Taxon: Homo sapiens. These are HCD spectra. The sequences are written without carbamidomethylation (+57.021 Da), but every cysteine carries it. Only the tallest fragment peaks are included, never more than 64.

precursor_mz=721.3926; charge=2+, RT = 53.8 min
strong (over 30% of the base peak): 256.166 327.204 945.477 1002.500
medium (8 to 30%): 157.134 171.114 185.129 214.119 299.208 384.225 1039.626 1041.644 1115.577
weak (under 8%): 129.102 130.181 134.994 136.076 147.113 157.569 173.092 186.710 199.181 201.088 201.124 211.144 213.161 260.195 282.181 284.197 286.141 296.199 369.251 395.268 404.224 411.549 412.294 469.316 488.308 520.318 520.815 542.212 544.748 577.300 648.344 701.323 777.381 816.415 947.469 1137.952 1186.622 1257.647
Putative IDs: {"LAAALGPAEAGMLEK": "99%"}
PTMs: none | Monoisotopic mass: 1440.7647 Da | Protein: 5'-AMP-activated protein kinase subunit gamma-2 (PRKAG2, Q9UGJ0) | Location: 231-245 | Protein's organism: Homo sapiens
Assigned peaks: 129.102 = y1-H2O; 147.113 = y1; 157.134 = a2; 171.114 = int(LG); 173.092 = int(AE-CO); 185.129 = b2; 201.088 = int(AE); 214.119 = int(AAA); 256.166 = b3; 299.208 = a4; 327.204 = b4; 577.300 = y5; 648.344 = y6; 777.381 = y7; 945.477 = y9; 1002.500 = y10; 1115.577 = y11; 1186.622 = y12; 1257.647 = y13